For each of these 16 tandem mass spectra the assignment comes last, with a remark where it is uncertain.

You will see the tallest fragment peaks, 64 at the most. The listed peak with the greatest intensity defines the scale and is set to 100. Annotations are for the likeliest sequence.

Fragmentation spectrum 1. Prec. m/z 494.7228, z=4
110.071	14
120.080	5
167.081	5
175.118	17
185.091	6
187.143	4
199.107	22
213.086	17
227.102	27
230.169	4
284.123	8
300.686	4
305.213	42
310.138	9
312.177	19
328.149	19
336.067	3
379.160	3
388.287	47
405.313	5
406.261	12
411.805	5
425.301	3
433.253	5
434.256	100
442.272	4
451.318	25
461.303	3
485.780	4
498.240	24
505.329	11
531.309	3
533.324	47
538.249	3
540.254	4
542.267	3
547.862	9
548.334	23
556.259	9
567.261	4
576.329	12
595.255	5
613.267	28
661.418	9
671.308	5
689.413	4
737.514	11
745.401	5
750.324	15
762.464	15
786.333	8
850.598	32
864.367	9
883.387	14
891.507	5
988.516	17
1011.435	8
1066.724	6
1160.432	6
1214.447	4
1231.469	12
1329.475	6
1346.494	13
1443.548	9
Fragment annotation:
y(1) +R 175.118
y(2) +H 312.177
y(4) +GE 498.240
y(5) +N[+0.9840] 613.267
y(6) +H 750.324
y(7) +N 864.367
y(8) +F 1011.435
y(9) +C[+45.9877] 1160.432
y(10) +A 1231.469
y(11) +D 1346.494
y(12) +P 1443.548
b(1) +[+304.2071]-E 434.256
b(2) +V 533.324
b(4) +PD 745.401
y(5)-H2O 595.255
y(10)-NH3 1214.447
y(11)-NH3 1329.475
a(1) 406.261
a(2) 505.329
int. PD-CO 185.091
int. PD 213.086
int. PDA 284.123
int. DAC[+45.9877] 336.067
Imm-H 110.071
Imm-F 120.080
whole tag 305.213
Best candidate: [+304.2071]-EVPDAC[+45.9877]FNHN[+0.9840]GEHR 0.90

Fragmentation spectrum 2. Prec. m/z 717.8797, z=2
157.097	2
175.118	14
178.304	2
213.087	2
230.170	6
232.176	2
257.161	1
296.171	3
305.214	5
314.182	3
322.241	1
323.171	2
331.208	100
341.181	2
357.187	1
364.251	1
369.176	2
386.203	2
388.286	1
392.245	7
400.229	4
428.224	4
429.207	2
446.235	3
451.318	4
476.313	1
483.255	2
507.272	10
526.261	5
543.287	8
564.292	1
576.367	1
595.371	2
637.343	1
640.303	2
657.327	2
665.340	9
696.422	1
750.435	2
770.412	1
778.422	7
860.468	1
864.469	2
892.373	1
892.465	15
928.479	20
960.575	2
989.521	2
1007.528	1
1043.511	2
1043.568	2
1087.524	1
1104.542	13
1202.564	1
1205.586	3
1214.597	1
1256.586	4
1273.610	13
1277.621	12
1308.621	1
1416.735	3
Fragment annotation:
y(1) +R 175.118
y(3) +GV 331.208
y(4) +N(deam) 446.235
y(5) +P 543.287
y(6) +N 657.327
y(7) +L 770.412
y(9) +GT 928.479
y(10) +D 1043.511
b(1) +(tmtpro)-S 392.245
b(2) +D 507.272
b(3) +G 564.292
b(4) +T 665.340
b(5) +L 778.422
b(6) +N 892.465
b(7) +P 989.521
b(8) +N(deam) 1104.542
y(2)-NH3 257.161
y(3)-NH3 314.182
y(4)-H2O 428.224
y(4)-NH3 429.207
y(5)-NH3 526.261
y(6)-NH3 640.303
b(8)-NH3 1087.524
a(1) 364.251
a(4) 637.343
a(6) 864.469
int. GV 157.097
int. PN(deam) 213.087
int. PN(deam)GV 369.176
int. GTLN 386.203
whole tag 305.214
Best candidate: (tmtpro)-SDGTLNPN(deam)GVR 0.99
Theoretical neutral mass: 1433.7435 Da; Mass error: +0.9 ppm; Cleavages seen: 9 of 10

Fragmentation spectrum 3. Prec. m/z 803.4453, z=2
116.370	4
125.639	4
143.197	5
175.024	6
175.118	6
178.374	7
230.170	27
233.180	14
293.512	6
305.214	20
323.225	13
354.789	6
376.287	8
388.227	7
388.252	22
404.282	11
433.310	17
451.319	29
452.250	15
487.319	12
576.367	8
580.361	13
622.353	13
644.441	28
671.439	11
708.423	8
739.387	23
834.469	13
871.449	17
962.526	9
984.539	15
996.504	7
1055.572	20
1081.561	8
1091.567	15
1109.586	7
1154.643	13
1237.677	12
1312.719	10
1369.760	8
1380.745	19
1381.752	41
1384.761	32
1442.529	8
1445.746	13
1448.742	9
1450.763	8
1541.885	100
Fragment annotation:
y(1) +K(tmtpro) 451.319
y(2) +E 580.361
y(3) +Q 708.423
y(4) +M(diox) 871.449
y(5) +L 984.539
y(6) +A 1055.572
y(7) +V 1154.643
b(1) +(tmtpro)-M(ox) 452.250
b(3) +VA 622.353
y(1)-H2O 433.310
b(2)-CH4SO 487.319
b(4)-CH4SO 671.439
b(5)-CH4SO 834.469
b(6)-CH4SO 962.526
b(7)-CH4SO 1091.567
whole tag 305.214
Best candidate: (tmtpro)-M(ox)VALM(diox)QEK(tmtpro) 0.90
Theoretical neutral mass: 1604.8763 Da; Mass error: -0.2 ppm; Cleavages seen: 7 of 7

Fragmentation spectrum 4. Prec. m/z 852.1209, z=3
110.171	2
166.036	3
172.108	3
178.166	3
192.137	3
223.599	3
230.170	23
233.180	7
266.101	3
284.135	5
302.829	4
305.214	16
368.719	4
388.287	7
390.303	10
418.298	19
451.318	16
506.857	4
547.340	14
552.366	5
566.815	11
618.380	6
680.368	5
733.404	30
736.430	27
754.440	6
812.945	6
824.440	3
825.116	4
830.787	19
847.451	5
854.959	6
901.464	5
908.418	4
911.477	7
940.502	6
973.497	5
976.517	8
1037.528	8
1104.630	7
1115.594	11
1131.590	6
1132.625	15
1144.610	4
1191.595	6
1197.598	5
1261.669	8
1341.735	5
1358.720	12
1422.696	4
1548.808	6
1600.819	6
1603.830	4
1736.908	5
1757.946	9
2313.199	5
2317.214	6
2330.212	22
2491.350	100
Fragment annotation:
y(1) +K(tmtpro) 451.318
y(2) +T 552.366
y(3) +W(ox) 754.440
y(13)++ 911.477
b(1) +(tmtpro)-L 418.298
b(2) +E 547.340
b(3) +A 618.380
b(4) +D 733.404
b(7) +VSG 976.517
b(8) +R 1132.625
b(8)++ 566.815
y(3)-H2O 736.430
y(3)-H2O++ 368.719
y(8)-CH4SO 1261.669
y(9)-CH4SO 1358.720
y(13)-CH4SO 1757.946
b(8)-NH3 1115.594
b(14)-CH4SO 1736.908
a(1) 390.303
a(8) 1104.630
precursor-CH4SO+++ 830.787
whole tag 305.214
Best candidate: (tmtpro)-LEADVSGRPPPTM(ox)EW(ox)TK(tmtpro) 0.45; or (tmtpro)-LEADVSGRPPP(ox)TMEW(ox)TK(tmtpro) 0.10; or (tmtpro)-LEADVSGRP(ox)PPTMEW(ox)TK(tmtpro) 0.10; or (tmtpro)-LEADVSGRPP(ox)PTMEW(ox)TK(tmtpro) 0.10
The peaks do not settle the modification site.

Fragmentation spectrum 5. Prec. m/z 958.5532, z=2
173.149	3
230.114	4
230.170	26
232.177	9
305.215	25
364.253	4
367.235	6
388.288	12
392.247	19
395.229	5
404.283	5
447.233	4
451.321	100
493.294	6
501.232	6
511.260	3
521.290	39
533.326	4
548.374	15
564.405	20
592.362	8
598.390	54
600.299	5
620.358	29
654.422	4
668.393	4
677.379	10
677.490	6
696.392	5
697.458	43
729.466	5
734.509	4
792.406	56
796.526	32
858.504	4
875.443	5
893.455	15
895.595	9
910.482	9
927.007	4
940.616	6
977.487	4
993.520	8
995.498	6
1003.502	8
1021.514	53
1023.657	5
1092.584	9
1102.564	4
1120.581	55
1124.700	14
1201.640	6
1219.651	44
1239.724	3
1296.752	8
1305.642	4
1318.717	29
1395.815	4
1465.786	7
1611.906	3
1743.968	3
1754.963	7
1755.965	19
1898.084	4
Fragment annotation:
y(1) +K(tmtpro) 451.321
y(2) +F 598.390
y(3) +V 697.458
y(4) +V 796.526
y(5) +V 895.595
y(6) +Q 1023.657
y(7) +T 1124.700
y(8) +D 1239.724
y(9) +G 1296.752
y(10) +V 1395.815
b(1) +(tmtpro)-S 392.247
b(2) +E 521.290
b(3) +V 620.358
b(4) +G 677.379
b(5) +D 792.406
b(6) +T 893.455
b(7) +Q 1021.514
b(8) +V 1120.581
b(9) +V 1219.651
b(10) +V 1318.717
b(11) +F 1465.786
b(6)-H2O 875.443
b(7)-H2O 1003.502
b(8)-H2O 1102.564
b(9)-H2O 1201.640
a(1) 364.253
a(2) 493.294
a(3) 592.362
a(7) 993.520
a(8) 1092.584
int. TQ 230.114
whole tag 305.215
Best candidate: (tmtpro)-SEVGDTQVVVFK(tmtpro) 0.99
Theoretical neutral mass: 1915.0912 Da; Mass error: +0.4 ppm; Cleavages seen: 11 of 11

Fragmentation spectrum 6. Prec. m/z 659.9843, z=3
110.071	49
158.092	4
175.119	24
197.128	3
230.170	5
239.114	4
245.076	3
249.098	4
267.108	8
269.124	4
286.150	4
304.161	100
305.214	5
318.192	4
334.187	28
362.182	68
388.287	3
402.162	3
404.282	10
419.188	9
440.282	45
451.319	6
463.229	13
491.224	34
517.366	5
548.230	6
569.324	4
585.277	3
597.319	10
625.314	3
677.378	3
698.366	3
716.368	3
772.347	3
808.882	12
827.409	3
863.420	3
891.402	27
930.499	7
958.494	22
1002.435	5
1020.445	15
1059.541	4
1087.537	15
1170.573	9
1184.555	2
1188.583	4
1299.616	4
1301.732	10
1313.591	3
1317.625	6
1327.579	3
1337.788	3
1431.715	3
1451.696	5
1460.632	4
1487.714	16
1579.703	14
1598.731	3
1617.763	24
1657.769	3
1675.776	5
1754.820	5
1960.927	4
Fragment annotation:
y(1) +R 175.119
y(2) +E 304.161
y(3) +D 419.188
y(4) +E 548.230
y(7) +TEL 891.402
y(8) +E 1020.445
b(5) 958.494
b(6) +E 1087.537
b(7) +T 1188.583
b(8) +E 1317.625
y(1)-NH3 158.092
y(2)-H2O 286.150
y(3)-NH3 402.162
y(6)-H2O 772.347
y(8)-H2O 1002.435
b(7)-H2O 1170.573
b(8)-H2O 1299.616
a(5) 930.499
a(6) 1059.541
int. HE-CO 239.114
int. ED 245.076
int. HE-H2O 249.098
int. HE 267.108
Imm-H 110.071
whole tag 305.214
Best candidate: (tmtpro)-Q(-nh3)LHEYETELEDER 0.70

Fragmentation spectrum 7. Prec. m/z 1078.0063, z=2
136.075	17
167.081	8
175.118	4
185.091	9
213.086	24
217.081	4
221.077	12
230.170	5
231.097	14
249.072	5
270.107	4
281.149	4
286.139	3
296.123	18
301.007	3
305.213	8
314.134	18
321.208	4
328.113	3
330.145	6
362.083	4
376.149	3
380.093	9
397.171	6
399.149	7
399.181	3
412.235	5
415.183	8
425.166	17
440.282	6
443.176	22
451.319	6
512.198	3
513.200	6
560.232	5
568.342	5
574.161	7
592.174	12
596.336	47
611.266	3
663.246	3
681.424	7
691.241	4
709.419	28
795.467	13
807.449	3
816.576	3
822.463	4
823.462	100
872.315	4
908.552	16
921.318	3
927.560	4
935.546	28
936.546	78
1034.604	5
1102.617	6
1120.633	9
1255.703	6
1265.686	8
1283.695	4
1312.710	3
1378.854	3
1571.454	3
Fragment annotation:
y(2) +VY 281.149
y(7) 872.315
b(2) +[+304.2071]-YQ 596.336
b(3) +L 709.419
b(4) +N 823.462
b(5) +L 936.546
b(7) +PS 1120.633
b(8) +Y 1283.695
b(7)-H2O 1102.617
b(8)-H2O 1265.686
a(1) 440.282
a(2) 568.342
a(3) 681.424
a(4) 795.467
a(5) 908.552
a(8) 1255.703
int. PS-H2O 167.081
int. PS 185.091
int. PD 213.086
int. DT 217.081
int. C[+45.9877]V-CO 221.077
int. TE 231.097
int. C[+45.9877]V 249.072
int. PDT-H2O 296.123
int. PDT 314.134
int. TEC[+45.9877]-H2O 362.083
int. YPD 376.149
int. TEC[+45.9877] 380.093
int. PDTE 443.176
int. PSYPD 560.232
int. PDTEC[+45.9877] 592.174
int. PDTEC[+45.9877]V 691.241
Imm-Y 136.075
whole tag 305.213
Best candidate: [+304.2071]-YQLNLPSYPDTEC[+45.9877]VY 0.85

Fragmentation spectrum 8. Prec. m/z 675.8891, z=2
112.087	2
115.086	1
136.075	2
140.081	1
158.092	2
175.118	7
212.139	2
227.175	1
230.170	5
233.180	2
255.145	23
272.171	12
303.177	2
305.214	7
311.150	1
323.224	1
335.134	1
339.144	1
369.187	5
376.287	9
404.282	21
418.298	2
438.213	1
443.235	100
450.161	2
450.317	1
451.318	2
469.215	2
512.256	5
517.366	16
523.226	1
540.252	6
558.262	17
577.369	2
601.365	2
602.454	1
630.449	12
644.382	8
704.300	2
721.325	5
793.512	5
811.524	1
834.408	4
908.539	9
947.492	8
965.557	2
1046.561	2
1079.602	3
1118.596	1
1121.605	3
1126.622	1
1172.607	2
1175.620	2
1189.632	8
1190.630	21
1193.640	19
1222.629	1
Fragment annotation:
y(1) +R 175.118
y(2) +P 272.171
y(4) +GN 443.235
y(5) +N(deam) 558.262
y(6) +Y 721.325
y(7) +I 834.408
y(8) +L 947.492
b(1) +(tmtpro)-V 404.282
b(2) +L 517.366
b(3) +I 630.449
b(4) +Y 793.512
b(5) +N(deam) 908.539
b(6) +G 965.557
b(7) +N 1079.602
y(1)-NH3 158.092
y(2)-NH3 255.145
y(3)-NH3 369.187
y(6)-NH3 704.300
a(1) 376.287
a(3) 602.454
int. LI 227.175
int. YN(deam)GN 450.161
Imm-R-NH3 112.087
Imm-Y 136.075
whole tag 305.214
Best candidate: (tmtpro)-VLIYN(deam)GNPR 0.99
Theoretical neutral mass: 1349.7628 Da; Mass error: +0.6 ppm; Cleavages seen: 8 of 8

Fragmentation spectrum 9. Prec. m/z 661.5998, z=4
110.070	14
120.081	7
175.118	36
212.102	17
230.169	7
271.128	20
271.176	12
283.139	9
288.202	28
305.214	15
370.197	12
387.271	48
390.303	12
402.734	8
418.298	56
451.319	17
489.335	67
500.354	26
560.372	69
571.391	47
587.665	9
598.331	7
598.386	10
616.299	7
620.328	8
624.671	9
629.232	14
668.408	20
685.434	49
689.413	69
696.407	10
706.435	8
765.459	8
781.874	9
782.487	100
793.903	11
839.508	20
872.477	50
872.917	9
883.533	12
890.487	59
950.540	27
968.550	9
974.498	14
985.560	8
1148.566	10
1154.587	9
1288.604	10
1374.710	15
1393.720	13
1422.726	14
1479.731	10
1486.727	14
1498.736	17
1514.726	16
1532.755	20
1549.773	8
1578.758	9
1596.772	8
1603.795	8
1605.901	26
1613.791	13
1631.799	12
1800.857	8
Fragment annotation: no assignments
Best candidate: none found

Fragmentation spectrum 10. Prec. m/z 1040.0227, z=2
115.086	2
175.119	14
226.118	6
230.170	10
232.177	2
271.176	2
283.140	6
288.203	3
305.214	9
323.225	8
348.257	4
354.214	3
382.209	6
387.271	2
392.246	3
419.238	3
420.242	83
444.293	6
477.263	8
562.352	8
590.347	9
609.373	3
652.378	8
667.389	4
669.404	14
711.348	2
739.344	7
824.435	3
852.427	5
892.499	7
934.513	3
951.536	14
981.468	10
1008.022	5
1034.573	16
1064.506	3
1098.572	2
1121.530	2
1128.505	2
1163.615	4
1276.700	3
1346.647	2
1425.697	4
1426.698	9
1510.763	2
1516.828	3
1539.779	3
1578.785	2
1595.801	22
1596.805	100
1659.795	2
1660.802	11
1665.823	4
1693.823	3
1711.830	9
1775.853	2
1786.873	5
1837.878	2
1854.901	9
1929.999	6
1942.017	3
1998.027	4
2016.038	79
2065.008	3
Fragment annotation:
y(1) +R 175.119
y(2) +L 288.203
y(3) +V 387.271
y(4) +G 444.293
y(6) +PQ 669.404
y(9) +GPQ 951.536
y(10) +M[+15.9949] 1098.572
y(15) 1659.795
b(1) +[+304.2071]-N[+0.9840] 420.242
b(2) +G 477.263
b(3) +I 590.347
b(4) +C[+45.9877] 739.344
b(5) +L 852.427
b(6) +E 981.468
b(7) +M[+15.9949] 1128.505
y(2)-NH3 271.176
y(6)-NH3 652.378
y(9)-NH3 934.513
y(10)-CH4SO 1034.573
y(11)-CH4SO 1163.615
y(12)-CH4SO 1276.700
y(13)-CH4SO 1425.697
y(15)-CH4SO 1595.801
b(7)-CH4SO 1064.506
b(8)-CH4SO 1121.530
b(10)-CH4SO 1346.647
a(1) 392.246
a(3) 562.352
a(4) 711.348
a(5) 824.435
precursor-CH4SO++ 1008.022
int. GPQ 283.140
int. PQGV 382.209
whole tag 305.214
Best candidate: [+304.2071]-N[+0.9840]GIC[+45.9877]LEM[+15.9949]GPQPQGVLR 0.90

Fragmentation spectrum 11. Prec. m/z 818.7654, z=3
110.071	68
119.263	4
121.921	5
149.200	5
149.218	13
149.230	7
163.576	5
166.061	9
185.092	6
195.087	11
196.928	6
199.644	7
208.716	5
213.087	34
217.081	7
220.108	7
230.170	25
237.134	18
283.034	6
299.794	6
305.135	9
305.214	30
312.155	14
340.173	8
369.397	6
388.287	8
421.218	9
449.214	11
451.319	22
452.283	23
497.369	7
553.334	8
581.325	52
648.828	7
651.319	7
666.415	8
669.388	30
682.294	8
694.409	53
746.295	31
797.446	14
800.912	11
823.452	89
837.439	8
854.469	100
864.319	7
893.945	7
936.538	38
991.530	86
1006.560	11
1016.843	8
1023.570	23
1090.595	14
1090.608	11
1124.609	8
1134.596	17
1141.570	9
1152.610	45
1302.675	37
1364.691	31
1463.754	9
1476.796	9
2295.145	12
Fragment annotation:
y(1) +K(tmtpro) 451.319
y(2) +W(diox) 669.388
y(3) +Q 797.446
y(4) +G 854.469
y(5) +H 991.530
y(6) +V 1090.595
y(8) +PD 1302.675
b(1) +(tmtpro)-F 452.283
b(2) +E 581.325
b(3) +I 694.409
b(4) +E 823.452
b(5) +L 936.538
b(6) +S 1023.570
b(7) +E 1152.610
b(9) +PD 1364.691
b(10) +V 1463.754
b(11)++ +H 800.912
y(4)-NH3 837.439
b(7)-H2O 1134.596
a(2) 553.334
a(3) 666.415
a(7) 1124.609
int. PD-CO 185.092
int. HG 195.087
int. PD 213.087
int. SE 217.081
int. VH 237.134
int. PDV 312.155
int. PDVH 449.214
Imm-H 110.071
whole tag 305.214
Best candidate: (tmtpro)-FEIELSEPDVHGQW(diox)K(tmtpro) 0.90
Theoretical neutral mass: 2453.2724 Da; Mass error: +0.8 ppm; Cleavages seen: 13 of 14

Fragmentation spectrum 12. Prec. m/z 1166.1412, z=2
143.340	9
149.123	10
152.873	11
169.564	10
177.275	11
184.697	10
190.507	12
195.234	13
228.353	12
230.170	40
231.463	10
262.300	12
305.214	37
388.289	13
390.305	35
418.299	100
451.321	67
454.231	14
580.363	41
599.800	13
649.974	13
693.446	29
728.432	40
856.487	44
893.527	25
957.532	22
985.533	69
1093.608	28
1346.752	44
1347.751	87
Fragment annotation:
y(1) +K(tmtpro) 451.321
y(2) +E 580.363
y(3) +L 693.446
y(5) +AE 893.527
y(7) +AE 1093.608
y(10) +PGV 1346.752
b(1) +(tmtpro)-L 418.299
b(3) +YF 728.432
b(4) +Q 856.487
b(5) +E 985.533
a(1) 390.305
a(5) 957.532
int. PGVAE 454.231
whole tag 305.214
Best candidate: (tmtpro)-LYFQEPGVAEAELEK(tmtpro) 0.99
Theoretical neutral mass: 2330.2655 Da; Mass error: +1.0 ppm; Cleavages seen: 9 of 14

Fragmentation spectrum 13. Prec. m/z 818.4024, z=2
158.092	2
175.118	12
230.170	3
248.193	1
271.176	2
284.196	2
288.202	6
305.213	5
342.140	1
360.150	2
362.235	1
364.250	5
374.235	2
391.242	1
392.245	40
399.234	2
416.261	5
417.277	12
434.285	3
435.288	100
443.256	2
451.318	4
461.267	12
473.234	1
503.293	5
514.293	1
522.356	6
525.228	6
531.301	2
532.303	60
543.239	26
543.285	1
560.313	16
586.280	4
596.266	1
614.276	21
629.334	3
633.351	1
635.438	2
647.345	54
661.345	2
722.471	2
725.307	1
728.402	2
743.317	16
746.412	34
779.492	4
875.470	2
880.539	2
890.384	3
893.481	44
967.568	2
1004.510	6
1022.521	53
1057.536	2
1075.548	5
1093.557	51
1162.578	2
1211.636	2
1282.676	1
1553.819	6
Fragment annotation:
y(1) +R 175.118
y(2) +L 288.202
y(3) +Q 416.261
y(4) +S 503.293
y(5) +G 560.313
y(6) +S 647.345
y(7) +V 746.412
y(8) +F 893.481
y(9) +E 1022.521
y(10) +A 1093.557
b(1) +[+304.2071]-S 392.245
b(2) +C[+47.9847] 543.239
b(3) +A 614.276
b(4) +E 743.317
b(5) +F 890.384
y(1)-NH3 158.092
y(2)-NH3 271.176
y(3)-NH3 399.234
y(5)-NH3 543.285
y(6)-H2O 629.334
y(7)-H2O 728.402
y(8)-H2O 875.470
y(9)-H2O 1004.510
y(10)-H2O 1075.548
b(2)-H2O 525.228
b(3)-H2O 596.266
b(4)-H2O 725.307
a(1) 364.250
a(3) 586.280
int. SGSQ 360.150
whole tag 305.213
Best candidate: [+304.2071]-SC[+47.9847]AEFVSGSQLR 0.40

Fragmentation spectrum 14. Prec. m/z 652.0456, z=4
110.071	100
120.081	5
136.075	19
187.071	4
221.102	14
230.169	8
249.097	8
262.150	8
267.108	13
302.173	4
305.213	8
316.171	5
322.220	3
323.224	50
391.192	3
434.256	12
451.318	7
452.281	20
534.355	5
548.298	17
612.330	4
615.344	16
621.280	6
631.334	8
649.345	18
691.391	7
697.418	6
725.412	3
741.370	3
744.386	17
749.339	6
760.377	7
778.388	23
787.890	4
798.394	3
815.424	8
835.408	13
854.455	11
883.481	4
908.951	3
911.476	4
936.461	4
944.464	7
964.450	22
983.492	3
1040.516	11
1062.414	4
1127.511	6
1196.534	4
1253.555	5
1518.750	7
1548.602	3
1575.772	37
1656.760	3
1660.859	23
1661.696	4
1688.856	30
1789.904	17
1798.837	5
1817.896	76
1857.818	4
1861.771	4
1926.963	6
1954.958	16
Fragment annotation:
y(2) +SR 262.150
y(3) +E 391.192
y(5) +TE 621.280
y(7) +GA 749.339
y(13) 1548.602
y(14) +L 1661.696
y(16) +AE 1861.771
b(1) +(tmtpro)-F 452.281
b(2) +Y 615.344
b(3) +E 744.386
b(4) +A 815.424
b(5) +E 944.464
Imm-F 120.081
Imm-Y 136.075
whole tag 305.213
Best candidate: (tmtpro)-FYEAELEELDFQGATEESR, carrying a calcium ion in place of two protons (+37.947 Da) at an undetermined site 0.90

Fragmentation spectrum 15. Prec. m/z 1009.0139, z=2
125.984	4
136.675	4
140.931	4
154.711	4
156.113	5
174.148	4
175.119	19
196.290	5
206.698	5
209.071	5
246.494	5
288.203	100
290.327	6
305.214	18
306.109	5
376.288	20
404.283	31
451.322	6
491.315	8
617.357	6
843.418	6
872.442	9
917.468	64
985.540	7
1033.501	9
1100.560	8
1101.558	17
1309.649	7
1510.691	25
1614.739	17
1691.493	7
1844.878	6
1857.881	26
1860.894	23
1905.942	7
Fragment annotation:
y(1) +R 175.119
y(2) +L 288.203
y(5) +ITD 617.357
y(8) +GNE 917.468
b(1) +(tmtpro)-V 404.283
b(2) +S 491.315
b(4) +W(diox)Y 872.442
b(5) +L 985.540
b(6) +D 1100.560
y(7)-NH3 843.418
a(1) 376.288
int. SW(diox) 306.109
whole tag 305.214
Best candidate: (tmtpro)-VSW(diox)YLDGNEITDLR 0.90
Theoretical neutral mass: 2016.0125 Da; Mass error: +0.4 ppm; Cleavages seen: 8 of 13

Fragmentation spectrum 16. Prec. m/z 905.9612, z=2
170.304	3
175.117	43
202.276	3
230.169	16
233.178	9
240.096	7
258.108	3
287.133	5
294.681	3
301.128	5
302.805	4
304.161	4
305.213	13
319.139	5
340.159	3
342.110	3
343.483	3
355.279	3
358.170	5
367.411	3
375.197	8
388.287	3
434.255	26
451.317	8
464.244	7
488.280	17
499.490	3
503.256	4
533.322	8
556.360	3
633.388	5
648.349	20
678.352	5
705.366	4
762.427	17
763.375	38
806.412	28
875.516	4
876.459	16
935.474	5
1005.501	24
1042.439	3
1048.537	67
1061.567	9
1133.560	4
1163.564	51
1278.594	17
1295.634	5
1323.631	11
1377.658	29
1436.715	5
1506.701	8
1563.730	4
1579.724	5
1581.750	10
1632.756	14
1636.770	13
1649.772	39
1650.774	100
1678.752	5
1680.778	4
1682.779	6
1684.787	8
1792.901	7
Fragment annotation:
y(1) +R 175.117
y(2) +E 304.161
y(3) +A 375.197
y(4) +I 488.280
y(5) +W(kyn) 678.352
y(6) +Q 806.412
y(8) +LE 1048.537
y(9) +D 1163.564
y(10) +D 1278.594
y(11) +V 1377.658
b(1) +(tmtpro)-E 434.255
b(2) +V 533.322
b(3) +D 648.349
b(4) +D 763.375
b(5) +L 876.459
b(6) +E 1005.501
b(7) +Q 1133.560
b(8) +W(kyn) 1323.631
b(9) +I 1436.715
y(2)-NH3 287.133
y(3)-NH3 358.170
a(8) 1295.634
int. EQ-H2O 240.096
int. EQ 258.108
int. QW(kyn) 319.139
int. QW(kyn)IA 503.256
whole tag 305.213
Best candidate: (tmtpro)-EVDDLEQW(kyn)IAER 0.90
Theoretical neutral mass: 1809.9069 Da; Mass error: +0.5 ppm; Cleavages seen: 11 of 11

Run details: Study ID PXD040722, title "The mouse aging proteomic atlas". Source species: Mus musculus. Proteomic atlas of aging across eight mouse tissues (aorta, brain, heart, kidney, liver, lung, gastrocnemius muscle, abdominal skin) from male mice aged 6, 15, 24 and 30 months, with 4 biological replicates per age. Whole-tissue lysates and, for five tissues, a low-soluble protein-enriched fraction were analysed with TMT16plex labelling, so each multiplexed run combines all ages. The protease used was trypsin. Analysis was carried out on Orbitrap Fusion Lumos.